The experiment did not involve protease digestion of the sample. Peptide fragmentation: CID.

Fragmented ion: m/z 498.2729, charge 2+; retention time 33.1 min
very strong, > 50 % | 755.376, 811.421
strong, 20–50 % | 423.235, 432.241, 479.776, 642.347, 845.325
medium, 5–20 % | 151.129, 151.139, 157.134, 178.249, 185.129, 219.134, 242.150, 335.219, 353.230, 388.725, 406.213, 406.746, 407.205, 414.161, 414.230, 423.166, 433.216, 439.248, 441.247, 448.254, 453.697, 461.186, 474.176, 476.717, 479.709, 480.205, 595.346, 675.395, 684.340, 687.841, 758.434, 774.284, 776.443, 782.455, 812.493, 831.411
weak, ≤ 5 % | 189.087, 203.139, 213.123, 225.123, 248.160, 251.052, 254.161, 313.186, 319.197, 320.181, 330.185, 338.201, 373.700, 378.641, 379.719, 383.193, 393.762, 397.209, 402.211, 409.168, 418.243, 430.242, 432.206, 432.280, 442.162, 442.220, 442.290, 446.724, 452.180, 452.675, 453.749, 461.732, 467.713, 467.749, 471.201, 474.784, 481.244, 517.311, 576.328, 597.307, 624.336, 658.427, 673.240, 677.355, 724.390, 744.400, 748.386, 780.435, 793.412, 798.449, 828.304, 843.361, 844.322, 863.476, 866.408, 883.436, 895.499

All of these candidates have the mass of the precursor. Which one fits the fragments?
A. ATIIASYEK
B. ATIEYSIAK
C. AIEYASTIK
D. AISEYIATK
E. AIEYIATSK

Option D.

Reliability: high, 99%
Fragment assignments: y2 (248.160) | y3 (319.197) | y4 (432.280) | y5 (595.346) | y6 (724.390) | y7 (811.421) | y7(2+) (406.213) | b2 (185.129) | b6 (677.355) | b7 (748.386) | y7-H2O (793.412) | y7-H2O(2+) (397.209) | y8-H2O(2+) (453.749) | b4-H2O (383.193) | a2 (157.134)
Further peaks fit a co-eluting peptide: VPRPPQTSL (2+), giving y2 (219.134) | y3 (320.181) | b3 (353.230) | y6 (642.347) | b6 (675.395) | b7 (776.443) | y7 (798.449) | b8 (863.476) | y8 (895.499)